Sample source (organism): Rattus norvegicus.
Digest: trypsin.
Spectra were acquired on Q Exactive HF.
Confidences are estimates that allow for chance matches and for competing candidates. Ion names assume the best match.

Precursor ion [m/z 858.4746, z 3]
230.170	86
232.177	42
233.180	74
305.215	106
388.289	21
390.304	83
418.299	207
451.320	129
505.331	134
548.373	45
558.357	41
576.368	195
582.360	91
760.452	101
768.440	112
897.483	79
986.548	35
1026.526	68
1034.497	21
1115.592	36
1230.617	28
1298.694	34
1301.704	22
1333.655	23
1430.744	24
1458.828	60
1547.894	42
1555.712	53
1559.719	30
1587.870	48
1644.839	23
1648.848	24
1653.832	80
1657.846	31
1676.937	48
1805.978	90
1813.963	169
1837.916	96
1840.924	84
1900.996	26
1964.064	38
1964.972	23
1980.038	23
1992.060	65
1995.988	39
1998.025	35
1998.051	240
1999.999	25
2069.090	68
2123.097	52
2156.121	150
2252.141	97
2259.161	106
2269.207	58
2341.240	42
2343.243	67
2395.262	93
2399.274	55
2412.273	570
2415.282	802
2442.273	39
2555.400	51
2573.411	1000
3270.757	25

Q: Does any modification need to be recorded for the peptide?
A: Yes, record a TMTpro tag on the N-terminus, a TMTpro tag on K9 and a TMTpro tag on K14.

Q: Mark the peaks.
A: 305.215 -> intact tag | 390.304 -> a1 | 418.299 -> b1 | 451.320 -> y1 | 505.331 -> b2 | 548.373 -> a3 | 558.357 -> b3-18 | 576.368 -> b3 | 582.360 -> y2 | 760.452 -> b5 | 768.440 -> y3 | 897.483 -> y4 | 986.548 -> b7 | 1026.526 -> y5 | 1115.592 -> b8 | 1458.828 -> y6 | 1547.894 -> b9 | 1587.870 -> y7 | 1676.937 -> b10 | 1805.978 -> b11 | 1813.963 -> y9 | 1900.996 -> y10 | 1964.064 -> a12 | 1980.038 -> y11-18 | 1992.060 -> b12 | 1998.051 -> y11 | 2069.090 -> y12 | 2123.097 -> b13 | 2156.121 -> y13 | 2573.411 -> precursor

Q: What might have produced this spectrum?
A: (+304.21)-ISAPSPEEK(+304.21)EEWMK(+304.21)
Estimated probability: 99%
Lower-ranked matches: -

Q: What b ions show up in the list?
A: b1, b2, b3, b5, b7, b8, b9, b10, b11, b12 and b13.

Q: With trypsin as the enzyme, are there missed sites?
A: Cleavage was missed after K9, for a total of 1.

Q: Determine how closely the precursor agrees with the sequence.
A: The error is -0.3 ppm, given a calculated m/z of 858.4749.

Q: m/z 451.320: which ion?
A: At m/z 451.320 the ion is y1, which denotes the last residue (K), charge 1+.